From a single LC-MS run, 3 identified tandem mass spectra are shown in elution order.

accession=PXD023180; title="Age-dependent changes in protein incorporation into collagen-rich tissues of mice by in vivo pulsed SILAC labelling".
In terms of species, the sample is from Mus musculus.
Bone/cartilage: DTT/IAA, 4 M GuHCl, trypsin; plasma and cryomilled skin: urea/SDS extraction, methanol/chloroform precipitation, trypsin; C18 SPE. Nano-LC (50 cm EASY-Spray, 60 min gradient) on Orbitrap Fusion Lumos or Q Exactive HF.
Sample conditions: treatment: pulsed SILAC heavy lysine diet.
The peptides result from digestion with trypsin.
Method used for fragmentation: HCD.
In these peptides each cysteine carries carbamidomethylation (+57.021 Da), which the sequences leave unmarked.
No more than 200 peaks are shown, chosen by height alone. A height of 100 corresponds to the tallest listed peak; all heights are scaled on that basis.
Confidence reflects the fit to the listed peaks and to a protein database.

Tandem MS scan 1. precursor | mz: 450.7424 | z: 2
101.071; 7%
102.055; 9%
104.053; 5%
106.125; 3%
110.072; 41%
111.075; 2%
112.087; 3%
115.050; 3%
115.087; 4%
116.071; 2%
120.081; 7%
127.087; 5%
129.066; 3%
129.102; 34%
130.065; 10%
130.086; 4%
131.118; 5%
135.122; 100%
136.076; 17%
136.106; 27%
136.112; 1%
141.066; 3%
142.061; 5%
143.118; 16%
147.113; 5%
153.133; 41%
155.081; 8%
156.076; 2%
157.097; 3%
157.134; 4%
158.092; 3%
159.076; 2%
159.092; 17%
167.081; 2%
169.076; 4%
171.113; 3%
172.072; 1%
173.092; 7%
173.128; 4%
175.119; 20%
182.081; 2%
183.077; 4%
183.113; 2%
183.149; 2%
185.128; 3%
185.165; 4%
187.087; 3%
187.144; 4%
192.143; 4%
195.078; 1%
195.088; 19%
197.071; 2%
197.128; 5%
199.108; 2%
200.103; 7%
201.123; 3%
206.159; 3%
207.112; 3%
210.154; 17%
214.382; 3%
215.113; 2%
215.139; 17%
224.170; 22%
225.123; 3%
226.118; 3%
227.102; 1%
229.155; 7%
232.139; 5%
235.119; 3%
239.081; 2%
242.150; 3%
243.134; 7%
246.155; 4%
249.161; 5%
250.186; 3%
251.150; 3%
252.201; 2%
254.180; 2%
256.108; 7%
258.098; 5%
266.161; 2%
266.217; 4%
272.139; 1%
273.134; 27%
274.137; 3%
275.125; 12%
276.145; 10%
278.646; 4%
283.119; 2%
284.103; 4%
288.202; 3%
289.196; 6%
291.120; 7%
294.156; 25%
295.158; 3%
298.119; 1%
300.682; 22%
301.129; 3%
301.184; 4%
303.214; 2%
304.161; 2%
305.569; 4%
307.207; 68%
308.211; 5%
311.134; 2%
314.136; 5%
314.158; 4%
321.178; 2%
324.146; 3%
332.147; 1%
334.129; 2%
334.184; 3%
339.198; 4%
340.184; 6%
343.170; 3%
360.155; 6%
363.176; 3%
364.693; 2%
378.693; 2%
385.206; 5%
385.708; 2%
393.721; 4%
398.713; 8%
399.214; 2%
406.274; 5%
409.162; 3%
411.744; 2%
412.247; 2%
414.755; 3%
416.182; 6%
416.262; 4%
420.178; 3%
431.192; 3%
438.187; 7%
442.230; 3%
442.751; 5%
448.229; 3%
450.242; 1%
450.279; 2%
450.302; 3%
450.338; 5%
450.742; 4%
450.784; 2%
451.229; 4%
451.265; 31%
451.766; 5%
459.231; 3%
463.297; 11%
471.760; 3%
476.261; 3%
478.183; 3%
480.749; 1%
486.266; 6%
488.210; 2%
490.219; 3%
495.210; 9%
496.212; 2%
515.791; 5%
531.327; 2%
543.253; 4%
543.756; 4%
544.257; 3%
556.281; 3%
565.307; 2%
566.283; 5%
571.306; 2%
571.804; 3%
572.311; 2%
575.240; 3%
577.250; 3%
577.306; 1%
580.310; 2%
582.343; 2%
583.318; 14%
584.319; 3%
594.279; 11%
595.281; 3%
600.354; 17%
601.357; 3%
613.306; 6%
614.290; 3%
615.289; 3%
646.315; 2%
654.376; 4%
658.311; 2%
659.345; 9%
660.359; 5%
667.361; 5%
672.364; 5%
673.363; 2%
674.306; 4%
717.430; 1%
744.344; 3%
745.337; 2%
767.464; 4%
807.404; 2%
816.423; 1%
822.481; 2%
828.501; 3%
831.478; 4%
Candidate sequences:
1) NWHGVPGK(+6)	99%
PTMs: a heavy SILAC label on K8
Theoretical neutral mass: 899.4709 Da
Error: -0.7 ppm
Share of listed intensity explained: 42%
Explained peaks: 110.072 imm H, 111.075 imm H isotope, 135.122 y1-H2O, 136.106 y1-NH3, 153.133 y1, 159.092 imm W, 192.143 y2-H2O, 210.154 y2, 273.134 a2, 274.137 a2 isotope, 283.119 b2-H2O, 284.103 b2-NH3, 289.196 y3-H2O, 294.156 HGV internal, 295.158 HGV internal isotope, 300.682 y6++, 301.129 b2, 301.184 y6++ isotope, 307.207 y3, 308.211 y3 isotope, 385.206 y7-NH3++, 385.708 y7-NH3++ isotope, 393.721 y7++, 406.274 y4, 420.178 b3-H2O, 438.187 b3, 442.230 prec-NH3++, 450.742 prec++, 463.297 y5, 478.183 b4-NH3, 495.210 b4, 496.212 b4 isotope, 566.283 a5, 577.250 b5-NH3, 594.279 b5, 595.281 b5 isotope, 600.354 y6, 601.357 y6 isotope, 674.306 b6-NH3

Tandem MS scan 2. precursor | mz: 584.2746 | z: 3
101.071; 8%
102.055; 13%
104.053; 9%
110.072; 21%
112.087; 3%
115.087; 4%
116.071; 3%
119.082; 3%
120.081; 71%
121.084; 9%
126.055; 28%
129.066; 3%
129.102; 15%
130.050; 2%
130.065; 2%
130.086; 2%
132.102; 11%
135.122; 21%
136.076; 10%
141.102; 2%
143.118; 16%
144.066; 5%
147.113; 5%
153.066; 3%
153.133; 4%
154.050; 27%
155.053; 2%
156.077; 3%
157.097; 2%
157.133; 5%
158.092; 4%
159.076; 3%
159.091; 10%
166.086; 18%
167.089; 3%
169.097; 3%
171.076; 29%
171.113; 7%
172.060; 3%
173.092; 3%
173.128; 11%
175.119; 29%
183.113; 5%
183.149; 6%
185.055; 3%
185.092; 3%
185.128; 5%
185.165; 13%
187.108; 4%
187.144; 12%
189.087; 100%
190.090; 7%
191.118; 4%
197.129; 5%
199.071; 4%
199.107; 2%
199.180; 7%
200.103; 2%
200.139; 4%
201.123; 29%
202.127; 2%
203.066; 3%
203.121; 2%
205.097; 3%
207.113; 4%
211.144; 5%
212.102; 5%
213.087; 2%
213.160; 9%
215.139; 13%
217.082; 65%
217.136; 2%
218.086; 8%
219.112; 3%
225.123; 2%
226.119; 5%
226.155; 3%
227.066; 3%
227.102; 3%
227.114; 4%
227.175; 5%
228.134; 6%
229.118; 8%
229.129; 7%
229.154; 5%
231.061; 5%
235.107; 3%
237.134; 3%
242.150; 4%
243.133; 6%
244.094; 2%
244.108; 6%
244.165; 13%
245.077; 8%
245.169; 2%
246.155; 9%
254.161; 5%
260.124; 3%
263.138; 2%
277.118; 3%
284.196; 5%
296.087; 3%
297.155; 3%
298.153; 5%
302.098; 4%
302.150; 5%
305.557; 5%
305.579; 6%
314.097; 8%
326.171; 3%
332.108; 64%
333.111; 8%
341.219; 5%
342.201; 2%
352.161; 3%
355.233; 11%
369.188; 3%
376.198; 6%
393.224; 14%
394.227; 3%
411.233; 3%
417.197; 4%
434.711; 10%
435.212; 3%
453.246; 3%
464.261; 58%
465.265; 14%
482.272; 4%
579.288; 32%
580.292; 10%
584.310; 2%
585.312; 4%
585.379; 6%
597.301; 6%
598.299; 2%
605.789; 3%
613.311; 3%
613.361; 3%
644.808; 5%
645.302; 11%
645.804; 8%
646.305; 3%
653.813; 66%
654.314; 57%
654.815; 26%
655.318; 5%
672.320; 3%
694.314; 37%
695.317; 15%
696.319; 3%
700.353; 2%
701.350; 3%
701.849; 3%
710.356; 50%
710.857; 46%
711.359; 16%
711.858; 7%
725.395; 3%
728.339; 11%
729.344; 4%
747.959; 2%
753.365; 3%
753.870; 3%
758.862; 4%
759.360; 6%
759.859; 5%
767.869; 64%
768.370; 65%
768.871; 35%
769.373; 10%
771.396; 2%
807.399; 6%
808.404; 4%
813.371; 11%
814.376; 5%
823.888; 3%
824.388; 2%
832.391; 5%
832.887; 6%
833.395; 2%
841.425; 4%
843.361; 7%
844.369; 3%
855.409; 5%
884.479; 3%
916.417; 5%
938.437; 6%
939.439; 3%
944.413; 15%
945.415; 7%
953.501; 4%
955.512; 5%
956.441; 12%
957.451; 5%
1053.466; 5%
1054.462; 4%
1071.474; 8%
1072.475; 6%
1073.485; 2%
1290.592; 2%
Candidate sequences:
1) SEDLPRDMIDDAFAR	99%
PTMs: none
Theoretical neutral mass: 1749.7992 Da
Error: +1.6 ppm
Share of listed intensity explained: 66%
Organism: Mus musculus
Explained peaks: 102.055 imm E, 104.053 imm M, 112.087 imm R-NH3, 120.081 imm F, 121.084 imm F isotope, 158.092 y1-NH3, 175.119 y1, 183.149 LP-CO internal, 189.087 a2, 190.090 a2 isotope, 191.118 AF-CO internal, 199.071 b2-H2O, 201.123 DL-CO internal, 202.127 DL-CO internal isotope, 203.066 DD-CO internal, 211.144 LP internal, 217.082 b2, 218.086 b2 isotope, 219.112 AF internal, 227.066 ED-H2O internal, 229.118 DL internal, 229.129 y2-NH3, 231.061 DD internal, 245.077 ED internal, 246.155 y2, 254.161 PR internal, 302.098 DDA internal, 314.097 b3-H2O, 326.171 DLP internal, 332.108 b3, 333.111 b3 isotope, 369.188 PRD internal, 376.198 y3-NH3, 393.224 y3, 394.227 y3 isotope, 464.261 y4, 465.265 y4 isotope, 482.272 DLPR internal, 579.288 y5, 580.292 y5 isotope, 613.311 PRDMI internal, 644.808 y11-H2O++, 645.302 y11-NH3++, 645.804 y11-NH3++ isotope, 646.305 y11-NH3++ 2nd isotope, 653.813 y11++, 654.314 y11++ isotope, 654.815 y11++ 2nd isotope, 655.318 y11++ 3rd isotope, 694.314 y6, 695.317 y6 isotope, 696.319 y6 2nd isotope, 701.350 y12-H2O++, 701.849 y12-H2O++ isotope, 710.356 y12++, 710.857 y12++ isotope, 711.359 y12++ 2nd isotope, 711.858 y12++ 3rd isotope, 728.339 PRDMID internal, 729.344 PRDMID internal isotope, 758.862 y13-H2O++, 759.360 y13-NH3++, 759.859 y13-NH3++ isotope, 767.869 y13++, 768.370 y13++ isotope, 768.871 y13++ 2nd isotope, 769.373 y13++ 3rd isotope, 807.399 y7, 808.404 y7 isotope, 813.371 b7, 814.376 b7 isotope, 832.391 y14++, 832.887 y14++ isotope, 833.395 y14++ 2nd isotope, 916.417 a8, 938.437 y8, 939.439 y8 isotope, 944.413 b8, 945.415 b8 isotope, 1053.466 y9, 1054.462 y9 isotope

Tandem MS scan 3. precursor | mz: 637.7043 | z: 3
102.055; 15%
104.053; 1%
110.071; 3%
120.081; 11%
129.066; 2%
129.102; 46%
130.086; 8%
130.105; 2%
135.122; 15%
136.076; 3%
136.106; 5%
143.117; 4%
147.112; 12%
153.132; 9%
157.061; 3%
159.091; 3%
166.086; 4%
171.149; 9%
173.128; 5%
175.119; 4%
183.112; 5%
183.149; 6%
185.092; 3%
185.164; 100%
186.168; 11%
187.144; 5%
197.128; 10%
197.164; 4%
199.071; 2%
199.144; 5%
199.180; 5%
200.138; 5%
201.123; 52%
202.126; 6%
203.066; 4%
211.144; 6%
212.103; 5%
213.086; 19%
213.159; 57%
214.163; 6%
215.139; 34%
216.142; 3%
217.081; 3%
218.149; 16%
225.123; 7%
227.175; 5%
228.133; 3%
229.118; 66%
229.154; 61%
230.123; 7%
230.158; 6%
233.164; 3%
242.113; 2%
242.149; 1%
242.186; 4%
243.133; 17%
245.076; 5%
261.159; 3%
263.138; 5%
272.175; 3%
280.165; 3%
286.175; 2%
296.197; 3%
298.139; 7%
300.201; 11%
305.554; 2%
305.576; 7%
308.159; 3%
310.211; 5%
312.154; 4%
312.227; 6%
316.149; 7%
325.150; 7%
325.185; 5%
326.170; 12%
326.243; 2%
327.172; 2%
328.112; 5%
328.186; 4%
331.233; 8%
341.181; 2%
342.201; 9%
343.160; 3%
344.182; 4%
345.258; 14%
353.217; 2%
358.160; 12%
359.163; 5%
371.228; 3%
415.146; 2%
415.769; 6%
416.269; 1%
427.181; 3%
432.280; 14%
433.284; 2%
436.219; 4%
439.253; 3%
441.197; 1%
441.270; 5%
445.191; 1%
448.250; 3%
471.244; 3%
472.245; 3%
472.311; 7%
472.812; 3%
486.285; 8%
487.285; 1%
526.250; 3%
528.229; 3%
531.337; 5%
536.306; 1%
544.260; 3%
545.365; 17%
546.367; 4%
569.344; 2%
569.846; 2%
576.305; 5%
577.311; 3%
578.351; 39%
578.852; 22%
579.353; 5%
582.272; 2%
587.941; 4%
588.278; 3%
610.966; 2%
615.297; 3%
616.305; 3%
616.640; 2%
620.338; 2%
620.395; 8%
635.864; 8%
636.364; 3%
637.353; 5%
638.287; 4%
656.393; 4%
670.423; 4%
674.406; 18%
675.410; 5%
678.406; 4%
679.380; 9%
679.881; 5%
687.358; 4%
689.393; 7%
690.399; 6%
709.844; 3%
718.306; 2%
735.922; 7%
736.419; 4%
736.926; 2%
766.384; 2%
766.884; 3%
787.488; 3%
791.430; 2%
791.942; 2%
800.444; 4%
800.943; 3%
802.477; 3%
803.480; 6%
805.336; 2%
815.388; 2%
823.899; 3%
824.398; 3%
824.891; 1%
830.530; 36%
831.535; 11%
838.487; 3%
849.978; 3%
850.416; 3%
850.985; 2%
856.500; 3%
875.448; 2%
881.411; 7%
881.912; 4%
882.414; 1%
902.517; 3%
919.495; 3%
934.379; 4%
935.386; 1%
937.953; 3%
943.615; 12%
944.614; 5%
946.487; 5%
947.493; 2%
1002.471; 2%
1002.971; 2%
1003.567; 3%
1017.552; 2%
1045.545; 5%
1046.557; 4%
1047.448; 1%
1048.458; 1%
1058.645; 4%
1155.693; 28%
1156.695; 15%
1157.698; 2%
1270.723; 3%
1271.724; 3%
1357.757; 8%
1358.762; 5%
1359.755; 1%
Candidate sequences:
1) LVVEISDPDLPLK(+6)WFK(+6)	99%
PTMs: a heavy SILAC label on K13 and a heavy SILAC label on K16
Theoretical neutral mass: 1910.0956 Da
Error: -2.4 ppm
Share of listed intensity explained: 42%
Organism: Mus musculus
Explained peaks: 102.055 imm E, 120.081 imm F, 135.122 y1-H2O, 136.106 y1-NH3, 153.132 y1, 159.091 imm W, 185.164 a2, 186.168 a2 isotope, 213.159 b2, 214.163 b2 isotope, 298.139 ISD-H2O internal, 300.201 y2, 312.227 b3, 316.149 ISD internal, 326.170 PDL internal, 327.172 PDL internal isotope, 328.112 DPD internal, 328.186 VVE internal, 342.201 VEI internal, 345.258 PLK(+6) internal, 415.146 SDPD internal, 415.769 y6++, 416.269 y6++ isotope, 439.253 DLPL internal, 441.197 DPDL internal, 441.270 b4, 445.191 EISD internal, 472.311 y7++, 472.812 y7++ isotope, 531.337 PLK(+6)W internal, 536.306 PDLPL internal, 569.344 y9-H2O++, 569.846 y9-H2O++ isotope, 578.351 y9++, 578.852 y9++ isotope, 579.353 y9++ 2nd isotope, 620.395 y4, 635.864 y10++, 636.364 y10++ isotope, 670.423 PDLPLK(+6) internal, 678.406 PLK(+6)WF internal, 679.380 y11++, 679.881 y11++ isotope, 735.922 y12++, 736.419 y12++ isotope, 736.926 y12++ 2nd isotope, 800.444 y13++, 800.943 y13++ isotope, 830.530 y6, 831.535 y6 isotope, 849.978 y14++, 943.615 y7, 944.614 y7 isotope, 1058.645 y8, 1155.693 y9, 1156.695 y9 isotope, 1157.698 y9 2nd isotope, 1270.723 y10, 1271.724 y10 isotope, 1357.757 y11, 1358.762 y11 isotope, 1359.755 y11 2nd isotope